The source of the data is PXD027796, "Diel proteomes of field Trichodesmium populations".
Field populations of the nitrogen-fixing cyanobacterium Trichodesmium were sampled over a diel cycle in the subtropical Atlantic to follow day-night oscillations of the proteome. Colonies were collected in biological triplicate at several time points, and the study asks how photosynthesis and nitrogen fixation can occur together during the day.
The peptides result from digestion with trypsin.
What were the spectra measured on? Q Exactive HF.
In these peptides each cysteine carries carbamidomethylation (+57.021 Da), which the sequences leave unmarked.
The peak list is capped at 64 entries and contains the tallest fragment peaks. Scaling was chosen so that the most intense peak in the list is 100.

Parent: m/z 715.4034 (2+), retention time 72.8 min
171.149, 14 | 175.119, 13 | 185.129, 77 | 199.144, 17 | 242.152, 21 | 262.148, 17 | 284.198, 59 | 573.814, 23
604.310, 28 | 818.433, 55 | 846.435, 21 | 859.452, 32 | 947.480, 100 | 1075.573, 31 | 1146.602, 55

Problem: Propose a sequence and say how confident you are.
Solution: IAVAKETLVNESR (99%)

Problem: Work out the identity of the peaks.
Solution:
| m/z | ion |
|---|---|
| 175.12 | y1 |
| 262.15 | y2 |
| 604.31 | y5 |
| 818.43 | y7 |
| 947.48 | y8 |
| 1075.57 | y9 |
| 1146.60 | y10 |
| 573.81 | y10^2+ |
| 185.13 | b2 |
| 284.20 | b3 |
| 242.15 | internal AVA |

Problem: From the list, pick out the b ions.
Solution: b2 and b3.

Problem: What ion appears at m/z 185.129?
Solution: The peak at m/z 185.129 is b2: the first 2 residues (IA), charge 1+.

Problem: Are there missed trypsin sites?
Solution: Missed after K5; count 1.